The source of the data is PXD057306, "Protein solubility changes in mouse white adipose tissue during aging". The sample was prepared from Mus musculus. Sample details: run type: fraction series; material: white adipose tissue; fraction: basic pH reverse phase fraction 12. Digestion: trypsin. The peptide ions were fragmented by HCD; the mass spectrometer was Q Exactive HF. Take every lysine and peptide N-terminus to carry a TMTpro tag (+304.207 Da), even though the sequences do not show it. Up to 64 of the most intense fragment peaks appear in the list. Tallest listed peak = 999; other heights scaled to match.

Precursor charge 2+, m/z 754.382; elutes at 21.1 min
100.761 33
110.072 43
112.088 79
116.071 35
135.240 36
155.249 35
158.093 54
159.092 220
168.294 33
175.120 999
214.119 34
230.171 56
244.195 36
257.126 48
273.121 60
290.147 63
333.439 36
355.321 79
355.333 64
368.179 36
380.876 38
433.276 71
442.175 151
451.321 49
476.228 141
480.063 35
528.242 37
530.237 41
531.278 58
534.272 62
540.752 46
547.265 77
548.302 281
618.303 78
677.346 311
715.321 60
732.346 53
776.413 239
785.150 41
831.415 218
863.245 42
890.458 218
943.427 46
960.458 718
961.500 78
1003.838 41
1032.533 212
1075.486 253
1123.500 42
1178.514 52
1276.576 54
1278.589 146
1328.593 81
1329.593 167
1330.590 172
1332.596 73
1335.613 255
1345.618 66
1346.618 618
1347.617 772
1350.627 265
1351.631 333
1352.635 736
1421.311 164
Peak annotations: 112.088 (imm R-NH3) | 158.093 (y1-NH3) | 159.092 (imm W) | 175.120 (y1) | 214.119 (int(VN)) | 257.126 (int(NAA)) | 273.121 (y2-NH3) | 290.147 (y2) | 433.276 (b1) | 476.228 (y3) | 530.237 (y4-NH3) | 531.278 (b2-NH3) | 547.265 (y4) | 548.302 (b2) | 618.303 (y5) | 677.346 (b3) | 715.321 (y6-NH3) | 732.346 (y6) | 776.413 (b4) | 831.415 (y7) | 890.458 (b5) | 943.427 (y8-NH3) | 960.458 (y8) | 961.500 (b6) | 1032.533 (b7) | 1075.486 (y9)
Sequences that fit: {"QDEVNAAWDR": "very strong, 99%"}
Modifications: only the fixed ones | Theoretical neutral mass: 1506.7388 Da | Backbone bonds with an ion: 9 of 9 | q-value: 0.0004 | Protein: Spectrin alpha chain, erythrocytic 1 (Spta1, P08032) | Protein positions: 237-246 | Precursor neutral mass: 1506.749 Da